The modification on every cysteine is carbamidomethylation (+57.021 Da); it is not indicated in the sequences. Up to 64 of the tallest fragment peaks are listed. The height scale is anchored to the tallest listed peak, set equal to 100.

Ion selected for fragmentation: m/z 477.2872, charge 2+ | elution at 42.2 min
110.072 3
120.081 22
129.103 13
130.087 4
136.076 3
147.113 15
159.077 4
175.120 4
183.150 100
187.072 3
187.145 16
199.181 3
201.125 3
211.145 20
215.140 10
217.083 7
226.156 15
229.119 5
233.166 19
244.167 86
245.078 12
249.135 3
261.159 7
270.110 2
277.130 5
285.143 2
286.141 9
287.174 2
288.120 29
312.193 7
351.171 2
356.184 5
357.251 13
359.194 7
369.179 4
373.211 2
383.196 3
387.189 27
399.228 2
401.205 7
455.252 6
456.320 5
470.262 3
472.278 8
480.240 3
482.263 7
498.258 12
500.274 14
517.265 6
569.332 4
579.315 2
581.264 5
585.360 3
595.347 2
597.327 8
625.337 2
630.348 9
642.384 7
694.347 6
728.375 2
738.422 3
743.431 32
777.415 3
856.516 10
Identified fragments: 147.113 -> y1 +K; 244.167 -> y2 +P; 357.251 -> y3 +L; 456.320 -> y4 +V; 217.083 -> b2 +SE; 498.258 -> b5 +PAL; 597.327 -> b6 +V; 129.103 -> y1-18; 130.087 -> y1-17; 226.156 -> y2-18; 579.315 -> b6-18; 286.141 -> a3; 470.262 -> a5; 569.332 -> a6
Peptide candidates:
1) SEPALVLPK, confident
Mods: none; Molecular formula: C44H76N10O13; Calculated monoisotopic mass: 952.5593 Da; Error: +0.5 ppm; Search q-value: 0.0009; Protein: Protein prenyltransferase alpha subunit repeat-containing protein 1 isoform X1 (PTAR1, A0A6J2EVD6); Taxon: Zalophus californianus; Order taken from the database: S1-E2, P3-L5

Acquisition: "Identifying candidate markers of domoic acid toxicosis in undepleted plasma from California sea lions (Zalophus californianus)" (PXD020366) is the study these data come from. Sample origin: Zalophus californianus. The sample: material: plasma, undepleted. Proteins were cut into peptides with trypsin. Instrument = Orbitrap Fusion Lumos.